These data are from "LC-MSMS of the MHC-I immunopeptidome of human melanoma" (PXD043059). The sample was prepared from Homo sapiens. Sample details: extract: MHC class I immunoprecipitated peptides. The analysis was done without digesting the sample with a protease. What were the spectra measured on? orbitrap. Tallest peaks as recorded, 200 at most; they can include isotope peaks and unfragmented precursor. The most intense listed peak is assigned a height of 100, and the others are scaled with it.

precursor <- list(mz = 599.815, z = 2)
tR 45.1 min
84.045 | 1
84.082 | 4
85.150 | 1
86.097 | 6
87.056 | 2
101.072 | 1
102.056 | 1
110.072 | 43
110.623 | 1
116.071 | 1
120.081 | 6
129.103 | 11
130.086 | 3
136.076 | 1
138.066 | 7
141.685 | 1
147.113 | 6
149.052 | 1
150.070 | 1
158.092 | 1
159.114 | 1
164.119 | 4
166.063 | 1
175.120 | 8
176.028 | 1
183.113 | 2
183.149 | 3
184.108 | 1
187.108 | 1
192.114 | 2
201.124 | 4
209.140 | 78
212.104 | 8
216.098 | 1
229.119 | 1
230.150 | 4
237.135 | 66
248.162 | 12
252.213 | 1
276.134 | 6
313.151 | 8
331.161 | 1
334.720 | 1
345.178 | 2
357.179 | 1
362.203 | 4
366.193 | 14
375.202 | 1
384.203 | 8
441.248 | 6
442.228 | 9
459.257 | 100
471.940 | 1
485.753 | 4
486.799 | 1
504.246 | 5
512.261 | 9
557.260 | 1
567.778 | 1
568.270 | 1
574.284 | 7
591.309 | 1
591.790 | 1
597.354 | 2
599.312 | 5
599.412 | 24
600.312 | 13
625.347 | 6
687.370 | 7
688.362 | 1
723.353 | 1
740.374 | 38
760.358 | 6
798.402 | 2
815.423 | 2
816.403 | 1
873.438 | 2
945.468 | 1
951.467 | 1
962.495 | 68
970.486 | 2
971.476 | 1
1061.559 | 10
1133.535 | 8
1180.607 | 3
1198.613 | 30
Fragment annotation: 147.113 -> y1, 248.162 -> y2, 362.203 -> y3, 459.257 -> y4, 574.284 -> y5, 687.370 -> y6, 815.423 -> y7, 962.495 -> y8, 1061.559 -> y9, 237.135 -> b2, 384.203 -> b3, 512.261 -> b4, 625.347 -> b5, 740.374 -> b6, 951.467 -> b8, 129.103 -> y1-H2O, 130.086 -> y1-NH3, 230.150 -> y2-H2O, 345.178 -> y3-NH3, 441.248 -> y4-H2O, 442.228 -> y4-NH3, 557.260 -> y5-NH3, 798.402 -> y7-NH3, 945.468 -> y8-NH3, 366.193 -> b3-H2O, 723.353 -> b6-NH3, 209.140 -> a2, 597.354 -> a5, 184.108 -> int PN-CO, 201.124 -> int ID-CO, 212.104 -> int PN, 216.098 -> int NT, 229.119 -> int ID, 276.134 -> int FQ, 313.151 -> int PNT, 357.179 -> int QID, 375.202 -> int VFQ, 504.246 -> int FQID, 84.045 -> Imm-Q-NH3, 84.082 -> Imm-K-NH3, 86.097 -> Imm-L/I, 87.056 -> Imm-N, 101.072 -> Imm-Q, 110.072 -> Imm-H, 120.081 -> Imm-F
Candidate: HVFQIDPNTK
Chance of being right: 99%
Modified residues: none
Matched intensity: 80%
Bond coverage: 9 of 9
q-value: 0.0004